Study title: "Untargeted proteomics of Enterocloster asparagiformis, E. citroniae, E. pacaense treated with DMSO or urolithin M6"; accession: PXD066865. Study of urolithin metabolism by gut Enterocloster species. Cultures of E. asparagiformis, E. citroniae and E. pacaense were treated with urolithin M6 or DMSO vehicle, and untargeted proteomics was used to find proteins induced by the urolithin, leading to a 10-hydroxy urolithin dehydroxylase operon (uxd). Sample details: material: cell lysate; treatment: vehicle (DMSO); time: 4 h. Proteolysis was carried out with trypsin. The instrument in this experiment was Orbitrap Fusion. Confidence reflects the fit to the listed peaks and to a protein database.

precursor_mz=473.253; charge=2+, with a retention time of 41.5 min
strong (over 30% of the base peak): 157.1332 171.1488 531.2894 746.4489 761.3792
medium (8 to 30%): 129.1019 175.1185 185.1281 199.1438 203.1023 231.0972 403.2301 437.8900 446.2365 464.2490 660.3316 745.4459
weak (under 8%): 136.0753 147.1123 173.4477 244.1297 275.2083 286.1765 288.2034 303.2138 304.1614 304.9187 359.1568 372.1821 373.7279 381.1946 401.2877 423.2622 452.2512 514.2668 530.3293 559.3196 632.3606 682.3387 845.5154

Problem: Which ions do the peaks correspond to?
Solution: 175.1185 y1; 304.1614 y2; 403.2301 y3; 531.2894 y4; 660.3316 y5; 761.3792 y6; 381.1946 y6++; 185.1281 b2; 286.1765 b3; 514.2668 y4-NH3; 157.1332 a2; 464.2490 precursor-H2O++; 203.1023 int. TE-CO; 231.0972 int. TE; 359.1568 int. TEQ

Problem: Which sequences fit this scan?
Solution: AITEQVER
Estimated confidence: 99%

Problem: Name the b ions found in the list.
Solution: b2 and b3.